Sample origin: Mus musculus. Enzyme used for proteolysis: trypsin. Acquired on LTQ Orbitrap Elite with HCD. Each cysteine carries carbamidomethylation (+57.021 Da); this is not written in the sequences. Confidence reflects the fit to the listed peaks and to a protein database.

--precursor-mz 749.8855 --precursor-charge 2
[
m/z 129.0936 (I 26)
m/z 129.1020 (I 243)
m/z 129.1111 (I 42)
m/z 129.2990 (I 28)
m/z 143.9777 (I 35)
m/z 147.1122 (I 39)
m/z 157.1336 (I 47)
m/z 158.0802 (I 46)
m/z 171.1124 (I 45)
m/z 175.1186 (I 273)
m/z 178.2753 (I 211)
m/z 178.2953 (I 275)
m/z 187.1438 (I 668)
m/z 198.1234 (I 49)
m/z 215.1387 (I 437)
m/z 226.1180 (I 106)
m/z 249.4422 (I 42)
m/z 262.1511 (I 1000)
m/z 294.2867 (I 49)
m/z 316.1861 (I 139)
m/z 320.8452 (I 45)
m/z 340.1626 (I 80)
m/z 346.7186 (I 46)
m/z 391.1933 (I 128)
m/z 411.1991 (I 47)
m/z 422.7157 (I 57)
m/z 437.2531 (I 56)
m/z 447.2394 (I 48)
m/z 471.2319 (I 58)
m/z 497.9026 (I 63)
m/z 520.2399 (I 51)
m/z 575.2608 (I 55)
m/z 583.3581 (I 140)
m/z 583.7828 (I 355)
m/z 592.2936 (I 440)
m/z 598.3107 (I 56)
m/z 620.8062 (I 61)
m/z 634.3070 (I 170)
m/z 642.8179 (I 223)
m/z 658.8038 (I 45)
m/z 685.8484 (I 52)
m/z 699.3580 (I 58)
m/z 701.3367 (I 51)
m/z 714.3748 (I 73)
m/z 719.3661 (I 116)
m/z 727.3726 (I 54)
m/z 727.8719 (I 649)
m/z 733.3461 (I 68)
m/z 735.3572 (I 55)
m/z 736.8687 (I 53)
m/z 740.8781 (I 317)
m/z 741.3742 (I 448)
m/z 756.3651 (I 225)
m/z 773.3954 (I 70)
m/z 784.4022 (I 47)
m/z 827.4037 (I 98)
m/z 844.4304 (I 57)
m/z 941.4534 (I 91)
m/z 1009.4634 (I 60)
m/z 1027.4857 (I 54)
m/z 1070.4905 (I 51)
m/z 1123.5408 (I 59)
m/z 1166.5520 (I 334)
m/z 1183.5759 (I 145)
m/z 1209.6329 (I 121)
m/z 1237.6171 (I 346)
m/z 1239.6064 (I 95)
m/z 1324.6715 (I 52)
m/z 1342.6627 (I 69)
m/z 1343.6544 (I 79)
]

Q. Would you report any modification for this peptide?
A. No, nothing to report.

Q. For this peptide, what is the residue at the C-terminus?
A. The residue is arginine (R).

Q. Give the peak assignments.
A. 175.1186 -> y1; 262.1511 -> y2; 391.1933 -> y3; 520.2399 -> y4; 773.3954 -> y6; 844.4304 -> y7; 422.7157 -> y7++; 1183.5759 -> y10; 592.2936 -> y10++; 642.8179 -> y11++; 699.3580 -> y12++; 215.1387 -> b2; 316.1861 -> b3; 1237.6171 -> b11; 756.3651 -> y6-NH3; 827.4037 -> y7-NH3; 1166.5520 -> y10-NH3; 583.7828 -> y10-NH3++; 634.3070 -> y11-NH3++; 187.1438 -> a2; 740.8781 -> parent-H2O++; 741.3742 -> parent-NH3++; 198.1234 -> internal-PQ-CO; 226.1180 -> internal-PQ; 340.1626 -> internal-PQN; 411.1991 -> internal-PQNA

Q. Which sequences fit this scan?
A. TITPQNAPREESR, 99%

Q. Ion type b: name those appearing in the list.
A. b2, b3 and b11.

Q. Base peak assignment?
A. The peak at m/z 262.1511 belongs to y2, i.e. the last 2 residues (SR), charge 1+.